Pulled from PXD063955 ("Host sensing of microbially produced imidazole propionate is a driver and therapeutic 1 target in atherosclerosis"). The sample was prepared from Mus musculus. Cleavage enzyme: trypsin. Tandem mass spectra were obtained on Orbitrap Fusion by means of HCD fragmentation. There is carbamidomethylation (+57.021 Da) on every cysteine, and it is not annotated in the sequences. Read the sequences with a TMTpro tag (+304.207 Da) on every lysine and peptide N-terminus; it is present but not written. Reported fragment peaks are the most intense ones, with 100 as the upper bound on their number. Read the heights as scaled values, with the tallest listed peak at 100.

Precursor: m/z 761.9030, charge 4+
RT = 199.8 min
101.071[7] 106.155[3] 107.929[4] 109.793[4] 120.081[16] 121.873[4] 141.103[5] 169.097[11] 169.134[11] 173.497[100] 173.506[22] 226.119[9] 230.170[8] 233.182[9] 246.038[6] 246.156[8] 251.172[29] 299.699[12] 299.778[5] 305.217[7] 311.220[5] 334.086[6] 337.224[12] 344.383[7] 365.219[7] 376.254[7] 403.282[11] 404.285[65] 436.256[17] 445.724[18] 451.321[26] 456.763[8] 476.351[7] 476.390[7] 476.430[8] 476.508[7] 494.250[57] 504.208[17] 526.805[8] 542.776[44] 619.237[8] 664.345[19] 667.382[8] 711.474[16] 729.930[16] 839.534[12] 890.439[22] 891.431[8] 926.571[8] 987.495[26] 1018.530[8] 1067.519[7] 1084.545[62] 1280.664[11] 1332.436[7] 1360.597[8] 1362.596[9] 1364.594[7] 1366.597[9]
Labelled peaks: 101.071 = imm(Q), 120.081 = imm(F), 141.103 = int. PA-CO, 169.097 = int. PA, 226.119 = int. GPA, 305.217 = intact tag, 365.219 = int. PAPV, 404.285 = b1, 436.256 = int. PPLQ, 445.724 = y8 2+, 494.250 = y9 2+, 542.776 = y10 2+, 664.345 = y6, 711.474 = b4, 839.534 = b5, 890.439 = y8, 926.571 = b6, 987.495 = y9, 1067.519 = y10-NH3, 1084.545 = y10, 1280.664 = y12
First choice: VPPLQSSGPACPTPAPVPPPEAPSSFR (90%)
Mods: only the fixed ones
Elemental formula: C131[13C]7H215N33[15N]2O40S
Theoretical neutral mass: 3043.5762 Da
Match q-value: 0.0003
Protein match: Proline-, glutamic acid- and leucine-rich protein 1 (Pelp1, Q9DBD5)
Precursor neutral mass: 3043.583 Da